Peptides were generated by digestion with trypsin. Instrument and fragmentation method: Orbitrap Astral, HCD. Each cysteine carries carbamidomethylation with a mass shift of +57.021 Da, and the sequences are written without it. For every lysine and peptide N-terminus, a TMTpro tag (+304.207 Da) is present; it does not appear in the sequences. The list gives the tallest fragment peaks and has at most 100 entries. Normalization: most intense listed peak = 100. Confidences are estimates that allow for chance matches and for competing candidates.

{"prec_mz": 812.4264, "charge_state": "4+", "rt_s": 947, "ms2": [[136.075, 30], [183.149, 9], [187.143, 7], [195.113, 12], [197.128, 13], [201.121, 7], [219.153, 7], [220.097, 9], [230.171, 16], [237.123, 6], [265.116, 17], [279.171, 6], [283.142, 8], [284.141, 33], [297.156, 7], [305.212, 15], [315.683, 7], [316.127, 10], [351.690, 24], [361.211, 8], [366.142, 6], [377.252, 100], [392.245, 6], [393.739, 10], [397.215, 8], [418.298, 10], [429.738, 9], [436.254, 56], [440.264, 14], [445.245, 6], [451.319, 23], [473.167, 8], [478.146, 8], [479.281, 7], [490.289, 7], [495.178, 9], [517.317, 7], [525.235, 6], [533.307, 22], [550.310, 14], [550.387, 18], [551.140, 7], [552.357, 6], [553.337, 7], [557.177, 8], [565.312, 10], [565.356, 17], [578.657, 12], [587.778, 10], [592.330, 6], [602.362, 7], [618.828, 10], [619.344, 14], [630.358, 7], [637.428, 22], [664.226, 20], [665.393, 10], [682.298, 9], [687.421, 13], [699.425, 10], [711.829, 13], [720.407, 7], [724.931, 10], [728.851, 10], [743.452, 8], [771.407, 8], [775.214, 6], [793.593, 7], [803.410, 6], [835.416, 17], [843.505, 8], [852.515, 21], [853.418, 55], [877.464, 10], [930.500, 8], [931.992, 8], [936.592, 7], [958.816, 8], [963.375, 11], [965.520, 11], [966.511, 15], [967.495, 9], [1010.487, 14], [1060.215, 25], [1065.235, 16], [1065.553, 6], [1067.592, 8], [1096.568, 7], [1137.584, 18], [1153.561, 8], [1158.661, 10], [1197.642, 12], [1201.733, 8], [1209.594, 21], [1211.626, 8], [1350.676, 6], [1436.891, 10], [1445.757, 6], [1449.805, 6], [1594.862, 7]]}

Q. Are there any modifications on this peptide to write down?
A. No.

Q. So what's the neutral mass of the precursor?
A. Take the m/z, subtract 1.00728, multiply what remains by 4, and you get 3245.676 Da.

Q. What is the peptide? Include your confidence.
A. SSASTDLQDYTYYFVPAPWLSVK (secure)

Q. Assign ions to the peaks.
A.
mz,ion
853.418,b6
136.075,imm. Y
451.319,y1
637.428,y3
1209.594,b9
550.387,y2
835.416,b6-H2O
966.511,b7
550.310,b3
619.344,b4-H2O
1197.642,y17^2
565.312,internal-PAPWL
1201.733,y8
517.317,y6^2
479.281,b2
936.592,y5
392.245,b1

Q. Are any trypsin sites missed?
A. There are none.